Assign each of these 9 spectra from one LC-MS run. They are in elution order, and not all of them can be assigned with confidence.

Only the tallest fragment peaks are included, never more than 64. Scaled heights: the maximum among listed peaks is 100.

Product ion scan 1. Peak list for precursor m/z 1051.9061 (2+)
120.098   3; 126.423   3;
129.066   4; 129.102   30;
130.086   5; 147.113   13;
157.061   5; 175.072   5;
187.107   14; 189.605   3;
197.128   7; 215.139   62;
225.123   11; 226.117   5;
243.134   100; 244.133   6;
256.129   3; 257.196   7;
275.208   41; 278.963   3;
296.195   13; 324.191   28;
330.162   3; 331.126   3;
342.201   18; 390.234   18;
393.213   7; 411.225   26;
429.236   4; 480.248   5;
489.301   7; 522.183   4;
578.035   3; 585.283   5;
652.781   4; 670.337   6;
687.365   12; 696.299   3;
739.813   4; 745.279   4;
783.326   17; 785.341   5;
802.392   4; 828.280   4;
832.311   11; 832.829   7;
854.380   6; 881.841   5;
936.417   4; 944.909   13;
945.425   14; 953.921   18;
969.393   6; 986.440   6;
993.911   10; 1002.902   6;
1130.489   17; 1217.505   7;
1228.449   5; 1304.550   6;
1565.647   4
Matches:
1) ELVSSSSSGSDS(+79.97)DS(+79.97)EVDKK: 0.50
2) ELVSSS(+79.97)SSGSDSDS(+79.97)EVDKK: 0.15
3) ELVSSSSSGS(+79.97)DSDS(+79.97)EVDKK: 0.10
4) ELVSSSS(+79.97)SGSDSDS(+79.97)EVDKK: 0.10
The doubt is over which residue is modified.
Interpreted peaks (top candidate): y1-H2O 129.102, y1-NH3 130.086, y1 147.113, SS-H2O internal 157.061, SS internal 175.072, VS internal 187.107, a2 215.139, b2-H2O 225.123, b2 243.134, y2-H2O 257.196, y2 275.208, b3-H2O 324.191, b3 342.201, y3 390.234, b4-H2O 411.225, b4 429.236, y4 489.301, b6-H2O 585.283, y6-H3PO4 687.365, y14-H3PO4++ 745.279, y6 785.341, y7-H3PO4 802.392, y16-H3PO4++ 832.311, y17-H3PO4++ 881.841, y8-H3PO4 969.393, precursor-H3PO4++ 1002.902

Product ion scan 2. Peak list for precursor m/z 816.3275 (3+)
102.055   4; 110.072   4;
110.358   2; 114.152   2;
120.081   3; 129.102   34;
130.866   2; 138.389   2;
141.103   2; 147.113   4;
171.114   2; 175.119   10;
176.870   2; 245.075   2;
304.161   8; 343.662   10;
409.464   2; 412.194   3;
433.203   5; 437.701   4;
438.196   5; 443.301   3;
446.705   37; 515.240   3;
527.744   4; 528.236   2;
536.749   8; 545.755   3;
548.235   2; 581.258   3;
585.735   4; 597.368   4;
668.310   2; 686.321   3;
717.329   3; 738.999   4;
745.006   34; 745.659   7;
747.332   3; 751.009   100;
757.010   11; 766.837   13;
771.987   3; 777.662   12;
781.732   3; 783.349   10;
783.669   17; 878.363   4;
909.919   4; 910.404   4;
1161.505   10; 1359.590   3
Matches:
1) ERERDHS(+79.97)PTPSVFNS(+79.97)DEER: 0.70
2) ERERDHSPT(+79.97)PSVFNS(+79.97)DEER: 0.20
3) ERERDHS(+79.97)PTPS(+79.97)VFNSDEER: 0.05
The doubt is over which residue is modified.
Interpreted peaks (top candidate): a1 102.055, H immonium 110.072, F immonium 120.081, y1 175.119, y2 304.161, b5++ 343.662, b6++ 412.194, y3 433.203, b7-H3PO4++ 446.705, b9-H3PO4++ 545.755, y4 548.235, y10-H3PO4++ 581.258, b9-H2O++ 585.735, b5-H2O 668.310, b5 686.321, precursor-H3PO4+++ 783.669, y7-H3PO4 878.363, y10-H3PO4 1161.505

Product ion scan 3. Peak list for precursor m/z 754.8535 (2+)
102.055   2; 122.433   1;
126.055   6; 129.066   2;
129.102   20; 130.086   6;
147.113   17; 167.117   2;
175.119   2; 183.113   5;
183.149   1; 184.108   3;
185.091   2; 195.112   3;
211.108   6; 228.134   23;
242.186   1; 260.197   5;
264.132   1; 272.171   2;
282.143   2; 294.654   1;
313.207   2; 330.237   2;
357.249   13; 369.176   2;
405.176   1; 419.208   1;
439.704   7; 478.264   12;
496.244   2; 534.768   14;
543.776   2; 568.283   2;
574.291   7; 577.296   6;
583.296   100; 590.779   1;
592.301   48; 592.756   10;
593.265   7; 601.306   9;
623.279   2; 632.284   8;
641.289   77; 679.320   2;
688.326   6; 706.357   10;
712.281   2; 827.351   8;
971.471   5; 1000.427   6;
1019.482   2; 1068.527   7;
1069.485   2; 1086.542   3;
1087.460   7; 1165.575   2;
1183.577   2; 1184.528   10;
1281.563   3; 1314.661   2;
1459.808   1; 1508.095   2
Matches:
1) INPPSSGGTSSS(+79.97)PIK: 0.60
2) INPPSSGGTSS(+79.97)SPIK: 0.15
3) INPPSSGGTS(+79.97)SSPIK: 0.10
4) INPPSS(+79.97)GGTSSSPIK: 0.05
The doubt is over which residue is modified.
Interpreted peaks (top candidate): y1-H2O 129.102, y1-NH3 130.086, y1 147.113, PP-CO internal 167.117, PS internal 185.091, PP internal 195.112, b2-NH3 211.108, b2 228.134, y2-H2O 242.186, y2 260.197, PPS-H2O internal 264.132, PPS internal 282.143, y3 357.249, PPSS internal 369.176, y12-H3PO4++ 543.776, y13-H3PO4++ 592.301, y12++ 592.756, y5-H2O 593.265, y13-H2O++ 632.284, y13++ 641.289, y10 1000.427, y12-H3PO4 1086.542, y11 1087.460, y13-H3PO4 1183.577, y12 1184.528, y13 1281.563

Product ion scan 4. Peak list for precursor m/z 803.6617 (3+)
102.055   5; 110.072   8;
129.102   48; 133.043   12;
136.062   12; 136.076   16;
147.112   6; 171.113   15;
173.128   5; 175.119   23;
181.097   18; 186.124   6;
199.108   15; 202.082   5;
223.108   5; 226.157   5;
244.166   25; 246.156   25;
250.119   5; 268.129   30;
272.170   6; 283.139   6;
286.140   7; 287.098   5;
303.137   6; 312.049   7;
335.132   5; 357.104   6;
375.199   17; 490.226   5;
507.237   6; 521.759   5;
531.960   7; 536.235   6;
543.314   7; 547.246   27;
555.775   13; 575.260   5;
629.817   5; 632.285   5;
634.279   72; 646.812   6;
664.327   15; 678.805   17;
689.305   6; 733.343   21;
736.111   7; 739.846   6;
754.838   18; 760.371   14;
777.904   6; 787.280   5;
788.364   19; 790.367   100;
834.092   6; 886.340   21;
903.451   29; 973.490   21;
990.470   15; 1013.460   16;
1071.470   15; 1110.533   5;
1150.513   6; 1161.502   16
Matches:
1) ARYDS(+79.97)GGVSNGDC(+57.02)SLGVSGDEAR: 0.99
Interpreted peaks: E immonium 102.055, C(cam) immonium 133.043, Y immonium 136.076, LG internal 171.113, y1 175.119, SN internal 202.082, y2 246.156, NGD internal 287.098, y3 375.199, y4 490.226, y5 547.246, b5-H3PO4 575.260, b6-H3PO4 632.285, y6 634.279, b7-H3PO4 689.305, y7 733.343, b7 787.280, b8-H3PO4 788.364, y8 790.367, b8 886.340, y9 903.451, y10 990.470, y11 1150.513, b12-H3PO4 1161.502

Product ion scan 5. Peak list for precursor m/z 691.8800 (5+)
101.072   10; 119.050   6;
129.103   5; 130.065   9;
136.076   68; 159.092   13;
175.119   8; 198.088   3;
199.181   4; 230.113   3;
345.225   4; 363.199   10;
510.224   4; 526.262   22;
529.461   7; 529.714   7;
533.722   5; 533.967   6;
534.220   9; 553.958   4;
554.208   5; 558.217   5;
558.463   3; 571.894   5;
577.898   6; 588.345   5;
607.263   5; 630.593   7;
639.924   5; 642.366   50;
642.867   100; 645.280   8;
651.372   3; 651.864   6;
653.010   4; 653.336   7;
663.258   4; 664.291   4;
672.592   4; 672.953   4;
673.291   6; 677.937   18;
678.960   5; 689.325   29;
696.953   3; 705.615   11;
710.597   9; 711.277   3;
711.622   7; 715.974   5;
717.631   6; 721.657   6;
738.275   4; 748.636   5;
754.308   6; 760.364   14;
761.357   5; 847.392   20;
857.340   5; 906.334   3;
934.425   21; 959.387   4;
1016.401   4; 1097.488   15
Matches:
1) RS(+79.97)RS(+79.97)HSDNDRPNC(+57.02)SWNTQYSSAYYTSR: 0.20
2) RSRS(+79.97)HS(+79.97)DNDRPNC(+57.02)SWNTQYSSAYYTSR: 0.20
3) RS(+79.97)RSHS(+79.97)DNDRPNC(+57.02)SWNTQYSSAYYTSR: 0.15
4) RSRSHS(+79.97)DNDRPNC(+57.02)S(+79.97)WNTQYSSAYYTSR: 0.10
The doubt is over which residue is modified.
Interpreted peaks (top candidate): Q immonium 101.072, Y immonium 136.076, W immonium 159.092, y1 175.119, y3 363.199, y4 526.262, y5 689.325, b16+++ 710.597, y6 760.364, y7 847.392, b14-H2O++ 906.334, y8 934.425, b15-H3PO4++ 959.387, b16-H3PO4++ 1016.401, y9 1097.488

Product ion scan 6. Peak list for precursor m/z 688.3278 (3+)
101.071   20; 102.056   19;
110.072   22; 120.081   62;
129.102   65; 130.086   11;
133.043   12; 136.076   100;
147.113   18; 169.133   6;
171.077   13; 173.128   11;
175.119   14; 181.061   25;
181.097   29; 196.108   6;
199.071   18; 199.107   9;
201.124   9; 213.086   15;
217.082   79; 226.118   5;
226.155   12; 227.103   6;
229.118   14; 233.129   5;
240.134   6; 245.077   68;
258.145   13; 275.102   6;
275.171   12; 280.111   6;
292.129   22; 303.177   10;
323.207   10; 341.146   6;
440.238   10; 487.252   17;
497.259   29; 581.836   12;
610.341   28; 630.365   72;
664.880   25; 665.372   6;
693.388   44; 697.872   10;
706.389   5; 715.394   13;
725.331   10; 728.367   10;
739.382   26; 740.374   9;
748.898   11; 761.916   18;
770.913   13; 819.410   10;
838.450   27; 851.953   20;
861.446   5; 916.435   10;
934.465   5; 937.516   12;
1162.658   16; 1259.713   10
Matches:
1) DEYQTS(+79.97)PPKVVEIGHQR: 0.98
Interpreted peaks: Q immonium 101.071, E immonium 102.056, H immonium 110.072, Y immonium 136.076, y1 175.119, VE-CO internal 201.124, a2 217.082, PK internal 226.155, VE internal 229.118, b2 245.077, YQ internal 292.129, y2 303.177, PPK internal 323.207, y3 440.238, y4 497.259, y10++ 581.836, y5 610.341, y11++ 630.365, y12-H3PO4++ 664.880, y13-H3PO4++ 715.394, y6 739.382, y14-H2O++ 819.410, y7 838.450, y8 937.516, y10 1162.658, y11 1259.713

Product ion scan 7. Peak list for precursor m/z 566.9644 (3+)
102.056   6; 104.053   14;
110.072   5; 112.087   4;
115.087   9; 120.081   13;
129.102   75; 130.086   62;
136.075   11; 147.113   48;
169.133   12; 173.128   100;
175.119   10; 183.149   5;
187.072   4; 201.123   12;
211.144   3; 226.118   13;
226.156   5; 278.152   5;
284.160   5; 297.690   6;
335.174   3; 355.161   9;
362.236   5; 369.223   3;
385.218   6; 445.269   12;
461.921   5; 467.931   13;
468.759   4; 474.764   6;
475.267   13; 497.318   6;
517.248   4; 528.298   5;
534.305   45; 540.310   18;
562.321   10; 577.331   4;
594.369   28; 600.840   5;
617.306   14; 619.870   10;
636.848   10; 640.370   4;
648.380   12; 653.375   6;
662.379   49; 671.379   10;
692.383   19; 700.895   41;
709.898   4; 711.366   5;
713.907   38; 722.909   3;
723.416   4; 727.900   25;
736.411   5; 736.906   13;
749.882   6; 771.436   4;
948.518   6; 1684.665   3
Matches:
1) SLPLRRPS(+79.97)YTLGMK: 0.90
2) SLPLRRPSYT(+79.97)LGMK: 0.10
The doubt is over which residue is modified.
Interpreted peaks (top candidate): M immonium 104.053, R-NH3 immonium 112.087, y1-H2O 129.102, y1-NH3 130.086, Y immonium 136.075, y1 147.113, a2 173.128, LP-CO internal 183.149, b2 201.123, LP internal 211.144, y2 278.152, y3 335.174, b6++ 362.236, b8-H3PO4++ 445.269, precursor-H3PO4+++ 534.305, b10-H3PO4++ 577.331, b10-H2O++ 617.306, b12-H3PO4++ 662.379, y12-H3PO4++ 700.895, b12++ 711.366, b13-H3PO4++ 727.900, y12++ 749.882

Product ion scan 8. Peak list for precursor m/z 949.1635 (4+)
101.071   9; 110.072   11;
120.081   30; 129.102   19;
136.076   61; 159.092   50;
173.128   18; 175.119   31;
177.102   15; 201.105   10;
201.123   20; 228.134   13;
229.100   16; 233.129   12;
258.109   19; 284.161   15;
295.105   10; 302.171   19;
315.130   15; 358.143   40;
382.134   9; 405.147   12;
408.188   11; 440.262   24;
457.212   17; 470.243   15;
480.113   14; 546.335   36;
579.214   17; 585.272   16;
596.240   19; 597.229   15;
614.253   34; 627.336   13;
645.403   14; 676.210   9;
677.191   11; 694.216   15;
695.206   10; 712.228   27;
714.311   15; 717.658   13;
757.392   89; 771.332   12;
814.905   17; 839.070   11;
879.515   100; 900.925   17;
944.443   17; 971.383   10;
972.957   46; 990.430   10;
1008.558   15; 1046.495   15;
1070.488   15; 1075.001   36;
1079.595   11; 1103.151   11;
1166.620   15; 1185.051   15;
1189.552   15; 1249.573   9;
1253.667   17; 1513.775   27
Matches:
1) QGS(+79.97)GSSQPMEVQEGYGFGSGDDPYSSAEPHVSGVKR: 0.60
2) QGSGS(+79.97)SQPMEVQEGYGFGSGDDPYSSAEPHVSGVKR: 0.30
The doubt is over which residue is modified.
Interpreted peaks (top candidate): a1 101.071, H immonium 110.072, F immonium 120.081, Y immonium 136.076, y1 175.119, PM-CO internal 201.105, VQ internal 228.134, PM internal 229.100, QE internal 258.109, QEG internal 315.130, PME internal 358.143, y8++ 440.262, PMEV internal 457.212, b5-NH3 480.113, y5 546.335, PMEVQ internal 585.272, b7-H3PO4 614.253, y12++ 627.336, y6 645.403, b7-H2O 694.216, b7-NH3 695.206, b7 712.228, PMEVQE internal 714.311, y14++ 757.392, y15++ 814.905, y8 879.515, y17++ 900.925, y18++ 944.443, b10-H3PO4 971.383, y19++ 972.957, y9 1008.558, y20++ 1046.495, y21++ 1075.001, y10 1079.595, y11 1166.620, y23++ 1185.051, y24++ 1249.573, y12 1253.667, y14 1513.775

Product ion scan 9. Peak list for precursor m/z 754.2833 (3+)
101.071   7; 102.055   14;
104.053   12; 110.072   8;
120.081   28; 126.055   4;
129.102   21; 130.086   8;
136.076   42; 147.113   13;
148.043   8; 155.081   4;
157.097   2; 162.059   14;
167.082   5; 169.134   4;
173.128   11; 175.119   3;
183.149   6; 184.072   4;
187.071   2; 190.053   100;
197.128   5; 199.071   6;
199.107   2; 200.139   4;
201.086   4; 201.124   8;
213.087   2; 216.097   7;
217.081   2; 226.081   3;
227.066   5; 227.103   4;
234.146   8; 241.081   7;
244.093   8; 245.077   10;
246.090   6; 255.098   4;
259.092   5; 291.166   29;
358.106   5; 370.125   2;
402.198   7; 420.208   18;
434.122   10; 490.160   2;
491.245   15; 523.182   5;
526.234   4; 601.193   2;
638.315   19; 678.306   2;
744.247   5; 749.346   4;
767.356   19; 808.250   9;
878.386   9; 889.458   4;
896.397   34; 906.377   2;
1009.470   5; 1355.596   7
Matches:
1) (+42.01)-M(+15.99)EDMNEYS(+79.97)NIEEFAEGSK: 0.98
Interpreted peaks: E immonium 102.055, M immonium 104.053, F immonium 120.081, y1-H2O 129.102, y1-NH3 130.086, Y immonium 136.076, y1 147.113, a1 162.059, EG internal 187.071, b1 190.053, AE internal 201.086, NE-CO internal 216.097, ED-CO internal 217.081, NE-H2O internal 226.081, ED-H2O internal 227.066, y2 234.146, EE-H2O internal 241.081, NE internal 244.093, ED internal 245.077, MN internal 246.090, b2-CH4SO 255.098, EE internal 259.092, y3 291.166, b3-CH4SO 370.125, y4-H2O 402.198, y4 420.208, b3 434.122, EDMN internal 490.160, y5 491.245, y6 638.315, y12-H3PO4++ 678.306, b6-CH4SO 744.247, y7-H2O 749.346, y7 767.356, b6 808.250, y8-H2O 878.386, y8 896.397

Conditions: Derived from Homo sapiens. Recorded for this sample: health: multiple myeloma; strain: AMO-1; extract: phosphopeptide enrichment (Fe3+-IMAC). Enzymatic digestion was performed using trypsin. Fragmentation by HCD; spectra measured on Q Exactive Plus.